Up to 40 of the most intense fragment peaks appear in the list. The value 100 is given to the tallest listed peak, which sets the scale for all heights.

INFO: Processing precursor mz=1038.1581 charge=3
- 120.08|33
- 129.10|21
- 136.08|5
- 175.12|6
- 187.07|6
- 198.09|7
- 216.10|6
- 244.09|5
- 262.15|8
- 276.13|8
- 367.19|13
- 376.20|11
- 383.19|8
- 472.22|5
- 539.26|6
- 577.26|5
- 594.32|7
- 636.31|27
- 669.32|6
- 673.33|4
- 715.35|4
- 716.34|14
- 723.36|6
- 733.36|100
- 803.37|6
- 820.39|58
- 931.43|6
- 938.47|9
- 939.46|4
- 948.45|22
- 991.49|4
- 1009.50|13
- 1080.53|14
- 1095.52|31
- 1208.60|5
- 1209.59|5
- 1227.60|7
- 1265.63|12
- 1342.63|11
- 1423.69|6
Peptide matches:
1) QTKPGVEGSAAAFDSGGEGTGLFQSPPYNSR: 0.90
Modified residues: none
Molecular formula: C134H202N38O48
Calculated monoisotopic mass: 3111.4534 Da
Explained intensity: 88%
Source protein: Galactose oxidase, putative (AFUA_7G06820, Q4WH00)
Location: 58-88
Observed mass: 3111.452 Da
Peak identities:
- y1, 175.12
- y2, 262.15
- y3, 376.20
- y4, 539.26
- y5, 636.31
- y6, 733.36
- y6(2+), 367.19
- y7, 820.39
- y8, 948.45
- y9, 1095.52
- y10, 1208.60
- y11, 1265.63
- y13, 1423.69
- y6-18, 715.35
- y6-17, 716.34
- y7-17, 803.37
- y8-17, 931.43
- b6-17, 594.32
- b7-17, 723.36
- b12-17, 1080.53
- b13-17, 1227.60
- b14-17, 1342.63
- internal-EG, 187.07
- internal-QS-18, 198.09
- internal-QS, 216.10
- internal-GGE, 244.09
- internal-FQ, 276.13
- internal-PGVE, 383.19
- internal-PPYN, 472.22
- Imm-F, 120.08
- Imm-Y, 136.08
- y10 isotope, 1209.59

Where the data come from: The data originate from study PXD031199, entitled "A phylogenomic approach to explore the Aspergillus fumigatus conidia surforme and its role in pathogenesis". Experimental condition: material: conidial surface peptides (trypsin shaving); medium: potato dextrose agar. enzyme=trypsin. Acquired on Q Exactive HF.